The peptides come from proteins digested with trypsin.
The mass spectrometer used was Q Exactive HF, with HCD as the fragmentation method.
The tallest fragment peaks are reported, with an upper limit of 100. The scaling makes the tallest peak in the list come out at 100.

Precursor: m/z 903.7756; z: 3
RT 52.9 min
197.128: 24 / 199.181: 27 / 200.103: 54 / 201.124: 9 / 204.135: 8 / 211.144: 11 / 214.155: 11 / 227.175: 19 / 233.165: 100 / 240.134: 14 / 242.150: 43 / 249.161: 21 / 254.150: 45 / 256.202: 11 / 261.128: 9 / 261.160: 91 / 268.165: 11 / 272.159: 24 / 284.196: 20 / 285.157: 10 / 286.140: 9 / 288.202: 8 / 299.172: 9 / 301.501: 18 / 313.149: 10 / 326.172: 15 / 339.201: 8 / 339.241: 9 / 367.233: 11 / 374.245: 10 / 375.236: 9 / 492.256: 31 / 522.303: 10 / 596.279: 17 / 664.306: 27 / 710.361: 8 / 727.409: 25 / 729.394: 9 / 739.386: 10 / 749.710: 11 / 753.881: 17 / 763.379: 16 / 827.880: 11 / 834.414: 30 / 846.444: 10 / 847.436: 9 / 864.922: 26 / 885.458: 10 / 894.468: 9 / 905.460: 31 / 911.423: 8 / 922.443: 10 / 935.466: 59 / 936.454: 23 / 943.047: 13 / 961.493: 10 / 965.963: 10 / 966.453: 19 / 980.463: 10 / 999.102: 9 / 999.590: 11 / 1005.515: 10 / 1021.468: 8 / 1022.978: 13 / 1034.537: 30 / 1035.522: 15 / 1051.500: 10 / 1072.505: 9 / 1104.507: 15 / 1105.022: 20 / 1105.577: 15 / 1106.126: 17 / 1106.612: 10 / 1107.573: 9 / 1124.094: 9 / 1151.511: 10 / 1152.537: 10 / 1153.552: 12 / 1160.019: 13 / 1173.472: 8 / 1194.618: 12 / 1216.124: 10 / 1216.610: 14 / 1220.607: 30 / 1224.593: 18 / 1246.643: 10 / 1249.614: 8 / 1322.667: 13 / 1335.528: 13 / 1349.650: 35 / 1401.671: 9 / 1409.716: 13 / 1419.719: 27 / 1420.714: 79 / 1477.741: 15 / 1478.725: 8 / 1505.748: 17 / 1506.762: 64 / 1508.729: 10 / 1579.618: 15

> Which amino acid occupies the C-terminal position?
Residue: arginine (R).

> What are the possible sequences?
LFIQYNSDGGHKEWVTAVC(+57.02)ESIR
P(correct): 0.99
Alternative assignments: none in contention

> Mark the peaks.
288.202	y2
375.236	y3
664.306	y5
763.379	y6
834.414	y7
935.466	y8
1034.537	y9
1220.607	y10
1349.650	y11
1477.741	y12
739.386	y12(2+)
864.922	y15(2+)
922.443	y16(2+)
965.963	y17(2+)
1022.978	y18(2+)
1104.507	y19(2+)
261.160	b2
374.245	b3
1160.019	y20-17(2+)
1021.468	b9-17
233.165	a2
254.150	internal VTA-18
272.159	internal VTA